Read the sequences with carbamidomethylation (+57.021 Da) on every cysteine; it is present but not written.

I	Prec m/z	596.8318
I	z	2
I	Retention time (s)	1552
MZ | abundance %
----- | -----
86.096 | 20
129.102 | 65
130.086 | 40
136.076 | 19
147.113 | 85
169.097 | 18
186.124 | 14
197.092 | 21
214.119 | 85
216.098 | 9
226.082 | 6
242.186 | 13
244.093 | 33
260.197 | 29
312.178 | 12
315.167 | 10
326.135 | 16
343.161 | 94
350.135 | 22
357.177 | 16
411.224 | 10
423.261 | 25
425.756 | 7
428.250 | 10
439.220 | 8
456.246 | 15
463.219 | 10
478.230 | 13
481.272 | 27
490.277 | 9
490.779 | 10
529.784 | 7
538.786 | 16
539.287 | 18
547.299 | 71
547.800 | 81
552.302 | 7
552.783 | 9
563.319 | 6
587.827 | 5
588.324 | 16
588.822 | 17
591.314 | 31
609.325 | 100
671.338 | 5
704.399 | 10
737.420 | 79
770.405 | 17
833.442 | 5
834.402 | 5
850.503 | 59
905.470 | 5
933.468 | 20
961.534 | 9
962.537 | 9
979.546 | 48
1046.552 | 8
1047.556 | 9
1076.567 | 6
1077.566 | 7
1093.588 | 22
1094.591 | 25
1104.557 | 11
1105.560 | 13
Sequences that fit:
1) VNELKGEYLK [99%]
Modified residues: none; Monoisotopic mass: 1191.6499 Da; Error: -0.7 ppm; Matched intensity: 93%; Cleavages seen: 9 of 9; Precursor neutral mass: 1191.649 Da; Order not fixed by the main ion series: none
Marked peaks: y(5) 609.325, b(3) 343.161, b(2) 214.119, y(1) 147.113, y(9)^2+ iso1 547.800, y(6) 737.420, y(9)^2+ 547.299, y(1)-H2O 129.102, y(7) 850.503, y(8) 979.546, y(1)-NH3 130.086, internal NE 244.093, y(5)-H2O 591.314, y(2) 260.197, y(8)-H2O^2+ 481.272, y(9) iso1 1094.591, y(3) 423.261, internal GEY 350.135, y(9) 1093.588, b(2)-NH3 197.092, L/I immonium 86.096, b(8) 933.468, Y immonium 136.076, y(9)-NH3^2+ iso1 539.287, b(7) 770.405, precursor-NH3^2+ iso1 588.822, internal NEL 357.177, precursor-NH3^2+ 588.324, b(3)-NH3 326.135, y(9)-NH3^2+ 538.786, b(4) 456.246, a(2) 186.124, y(2)-H2O 242.186, internal KGEY 478.230, b(6)-H2O^2+ 312.178, y(8)^2+ iso1 490.779, internal GEYL 463.219, a(4) 428.250, a(3) 315.167, internal NE-CO 216.098, y(8)-H2O iso1 962.537, b(9) iso1 1047.556, y(8)-H2O 961.534, y(8)^2+ 490.277, b(9) 1046.552, b(4)-NH3 439.220, y(9)-NH3 iso1 1077.566, y(7)^2+ 425.756, y(4) 552.302, y(9)-NH3 1076.567, internal NE-H2O 226.082, precursor-H2O^2+ 587.827, a(8) 905.470

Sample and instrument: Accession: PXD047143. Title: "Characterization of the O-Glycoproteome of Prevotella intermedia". Biological source: Prevotella intermedia ATCC 25611 = DSM 20706. Sample conditions: strain: ATCC 25611. Proteins were cut into peptides with trypsin. Acquisition was done on Orbitrap Fusion Lumos.